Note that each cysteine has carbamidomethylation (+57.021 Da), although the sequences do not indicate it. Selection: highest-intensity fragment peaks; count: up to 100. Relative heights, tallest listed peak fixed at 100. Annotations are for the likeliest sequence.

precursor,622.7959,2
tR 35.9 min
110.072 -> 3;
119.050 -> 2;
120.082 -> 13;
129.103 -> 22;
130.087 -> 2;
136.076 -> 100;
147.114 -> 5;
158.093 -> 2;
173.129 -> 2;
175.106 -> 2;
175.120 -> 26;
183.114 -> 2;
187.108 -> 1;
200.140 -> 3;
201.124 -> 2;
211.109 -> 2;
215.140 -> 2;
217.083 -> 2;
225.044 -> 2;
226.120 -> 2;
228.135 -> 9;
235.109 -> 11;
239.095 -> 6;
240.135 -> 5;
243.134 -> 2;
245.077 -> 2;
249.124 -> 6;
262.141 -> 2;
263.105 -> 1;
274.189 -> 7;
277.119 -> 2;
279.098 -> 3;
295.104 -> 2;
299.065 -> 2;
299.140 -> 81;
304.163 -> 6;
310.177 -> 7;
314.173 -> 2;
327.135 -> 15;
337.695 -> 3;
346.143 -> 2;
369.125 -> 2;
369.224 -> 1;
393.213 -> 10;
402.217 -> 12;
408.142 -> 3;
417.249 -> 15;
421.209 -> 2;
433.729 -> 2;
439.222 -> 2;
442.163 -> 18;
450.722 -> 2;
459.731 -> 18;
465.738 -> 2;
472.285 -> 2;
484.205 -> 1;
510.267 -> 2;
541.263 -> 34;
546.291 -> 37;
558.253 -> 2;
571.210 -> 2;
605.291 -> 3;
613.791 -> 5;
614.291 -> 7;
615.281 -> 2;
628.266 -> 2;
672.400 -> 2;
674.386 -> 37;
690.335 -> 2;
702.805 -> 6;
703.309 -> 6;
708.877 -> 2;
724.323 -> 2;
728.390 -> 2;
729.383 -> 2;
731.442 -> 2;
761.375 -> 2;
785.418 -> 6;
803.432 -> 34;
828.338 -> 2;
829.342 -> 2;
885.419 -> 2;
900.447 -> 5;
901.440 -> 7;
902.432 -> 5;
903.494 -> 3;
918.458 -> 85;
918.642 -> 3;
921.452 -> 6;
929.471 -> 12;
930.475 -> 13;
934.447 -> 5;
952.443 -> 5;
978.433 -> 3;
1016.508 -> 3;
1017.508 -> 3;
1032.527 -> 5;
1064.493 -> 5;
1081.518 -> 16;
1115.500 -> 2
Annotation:
136.076	Imm-Y
158.093	y1-NH3
175.120	y1
215.140	int EI-CO
217.083	int DE-CO
243.134	int EI
245.077	int DE
279.098	int YD
299.140	a2
304.163	y2
327.135	b2
337.695	y5++
393.213	y6-H2O++
402.217	y6++
408.142	int YDE
417.249	y3
442.163	b3
450.722	y7-H2O++
459.731	y7++
541.263	y8++
546.291	y4
571.210	b4
613.791	parent-H2O++
614.291	parent-H2O++ M+1
674.386	y5
785.418	y6-H2O
803.432	y6
828.338	b6
900.447	y7-H2O
901.440	y7-NH3
918.458	y7
1064.493	y8-NH3
1081.518	y8
Peptide call: YYDEKEIER
Conf.: 0.99
Mods: none
Molecular formula: C55H81N13O20
Calculated mass: 1243.5721 Da
Backbone bonds with an ion: 8 of 8
From protein: V-type proton ATPase subunit C 2 (ATP6V1C2, Q8NEY4)
Protein positions: 251-259
Protein's organism: Homo sapiens

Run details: The material is from Homo sapiens. Fragment ions were generated by HCD.